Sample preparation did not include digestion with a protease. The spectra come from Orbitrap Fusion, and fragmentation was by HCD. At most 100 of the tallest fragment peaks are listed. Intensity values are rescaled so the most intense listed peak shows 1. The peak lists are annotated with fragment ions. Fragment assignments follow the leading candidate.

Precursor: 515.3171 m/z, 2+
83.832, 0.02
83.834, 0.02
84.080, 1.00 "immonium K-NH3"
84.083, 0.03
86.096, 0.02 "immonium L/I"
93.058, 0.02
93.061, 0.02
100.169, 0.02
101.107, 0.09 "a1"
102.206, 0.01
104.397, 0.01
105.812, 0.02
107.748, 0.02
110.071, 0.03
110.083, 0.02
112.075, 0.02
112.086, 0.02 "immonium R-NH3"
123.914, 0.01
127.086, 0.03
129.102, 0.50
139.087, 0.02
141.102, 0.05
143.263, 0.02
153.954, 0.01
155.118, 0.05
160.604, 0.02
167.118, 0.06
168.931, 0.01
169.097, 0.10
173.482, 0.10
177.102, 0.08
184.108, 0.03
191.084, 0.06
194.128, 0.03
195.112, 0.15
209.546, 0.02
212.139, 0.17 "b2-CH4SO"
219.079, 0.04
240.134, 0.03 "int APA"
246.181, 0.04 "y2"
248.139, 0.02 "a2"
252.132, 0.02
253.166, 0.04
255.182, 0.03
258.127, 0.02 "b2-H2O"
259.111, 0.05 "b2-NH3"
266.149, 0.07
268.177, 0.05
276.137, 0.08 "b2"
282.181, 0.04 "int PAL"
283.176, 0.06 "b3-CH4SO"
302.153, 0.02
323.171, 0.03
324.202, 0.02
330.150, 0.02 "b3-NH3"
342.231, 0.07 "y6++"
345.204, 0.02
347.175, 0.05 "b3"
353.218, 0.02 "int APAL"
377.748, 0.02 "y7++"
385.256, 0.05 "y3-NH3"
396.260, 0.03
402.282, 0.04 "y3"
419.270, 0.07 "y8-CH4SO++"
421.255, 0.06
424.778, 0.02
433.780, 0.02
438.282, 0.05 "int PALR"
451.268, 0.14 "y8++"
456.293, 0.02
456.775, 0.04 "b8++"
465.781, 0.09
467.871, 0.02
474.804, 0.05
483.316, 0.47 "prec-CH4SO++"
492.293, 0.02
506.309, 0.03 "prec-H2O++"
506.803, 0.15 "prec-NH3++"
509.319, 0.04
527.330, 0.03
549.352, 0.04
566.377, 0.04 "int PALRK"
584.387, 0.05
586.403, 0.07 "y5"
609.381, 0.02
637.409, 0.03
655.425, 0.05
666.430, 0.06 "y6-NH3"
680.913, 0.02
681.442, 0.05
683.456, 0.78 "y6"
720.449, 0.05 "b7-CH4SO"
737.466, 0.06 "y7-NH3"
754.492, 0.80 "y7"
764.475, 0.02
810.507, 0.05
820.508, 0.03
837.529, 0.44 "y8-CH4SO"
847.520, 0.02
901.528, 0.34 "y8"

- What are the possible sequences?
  {"KM[+15.9949]APALRKV": "confident"}

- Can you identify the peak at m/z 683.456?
  The peak at m/z 683.456 comes from y6, that is, the last 6 residues (PALRKV), charge 1+.